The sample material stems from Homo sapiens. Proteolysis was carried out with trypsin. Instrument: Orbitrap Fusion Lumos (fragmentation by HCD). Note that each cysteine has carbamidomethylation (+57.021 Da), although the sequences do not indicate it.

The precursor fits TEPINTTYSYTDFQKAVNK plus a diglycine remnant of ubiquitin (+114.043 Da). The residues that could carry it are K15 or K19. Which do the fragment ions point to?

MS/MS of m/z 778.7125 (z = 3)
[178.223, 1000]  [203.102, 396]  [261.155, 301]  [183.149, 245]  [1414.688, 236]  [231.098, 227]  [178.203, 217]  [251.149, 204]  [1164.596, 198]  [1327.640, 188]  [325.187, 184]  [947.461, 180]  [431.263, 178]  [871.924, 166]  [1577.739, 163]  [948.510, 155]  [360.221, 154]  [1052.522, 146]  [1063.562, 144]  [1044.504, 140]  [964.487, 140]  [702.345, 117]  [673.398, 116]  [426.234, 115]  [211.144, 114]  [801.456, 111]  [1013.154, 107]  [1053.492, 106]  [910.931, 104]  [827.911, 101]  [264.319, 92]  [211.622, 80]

ion(s): y3 at 360.221 and y4 at 431.263 | fits: K15 | does not fit: K19. The modification is assigned to K15: TEPINTTYSYTDFQK[GG]AVNK.

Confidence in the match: 99%
Annotation:
mz,ion
183.149,internal PI-CO
203.102,a2
211.144,internal PI
231.098,b2
261.155,y2
325.187,internal PIN
360.221,y3
426.234,internal PINT
431.263,y4
673.398,y5
801.456,y6
947.461,y15 2+
948.510,y7
1052.522,y17 2+
1063.562,y8
1164.596,y9
1327.640,y10
1414.688,y11
1577.739,y12